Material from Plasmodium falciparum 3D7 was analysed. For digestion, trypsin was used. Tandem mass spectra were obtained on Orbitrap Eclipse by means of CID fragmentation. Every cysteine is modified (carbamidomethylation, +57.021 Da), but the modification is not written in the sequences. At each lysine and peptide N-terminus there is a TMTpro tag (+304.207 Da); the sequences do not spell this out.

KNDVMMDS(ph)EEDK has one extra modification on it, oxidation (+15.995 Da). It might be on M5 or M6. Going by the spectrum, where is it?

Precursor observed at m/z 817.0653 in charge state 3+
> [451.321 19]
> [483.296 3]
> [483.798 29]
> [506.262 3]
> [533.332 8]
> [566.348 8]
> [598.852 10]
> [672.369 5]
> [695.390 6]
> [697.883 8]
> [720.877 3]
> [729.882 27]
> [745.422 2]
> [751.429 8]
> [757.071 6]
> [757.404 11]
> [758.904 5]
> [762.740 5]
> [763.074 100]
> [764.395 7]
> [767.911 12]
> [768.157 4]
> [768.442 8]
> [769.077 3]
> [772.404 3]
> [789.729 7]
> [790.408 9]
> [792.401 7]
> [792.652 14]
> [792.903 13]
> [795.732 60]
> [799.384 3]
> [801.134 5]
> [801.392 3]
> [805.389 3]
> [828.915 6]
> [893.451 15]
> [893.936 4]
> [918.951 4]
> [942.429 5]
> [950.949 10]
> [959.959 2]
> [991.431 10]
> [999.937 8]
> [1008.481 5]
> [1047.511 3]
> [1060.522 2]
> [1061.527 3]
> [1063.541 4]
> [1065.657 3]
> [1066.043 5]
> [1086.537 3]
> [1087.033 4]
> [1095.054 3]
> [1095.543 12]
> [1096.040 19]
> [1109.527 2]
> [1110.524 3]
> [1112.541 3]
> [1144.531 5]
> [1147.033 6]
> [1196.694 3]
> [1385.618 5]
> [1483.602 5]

The location is M6: KNDVMM(ox)DS(ph)EEDK. Compatible with b5^2+ at 598.852 and b5 at 1196.694: M6. Not compatible: M5.

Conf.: 98%
Ion assignments:
y1 451.321
y2 566.348
y3 695.390
y5 991.431
y9 1483.602
b3^2+ 483.798
b4 1065.657
b4^2+ 533.332
b5 1196.694
b5^2+ 598.852
b6^2+ 672.369
b7^2+ 729.882
b10^2+ 942.429
b11^2+ 999.937
y5-98 893.451
y6-98 1008.481
y9-98 1385.618
b7-18^2+ 720.877
b8-98^2+ 764.395
b9-98^2+ 828.915
b11-98^2+ 950.949
precursor-64^3+ 795.732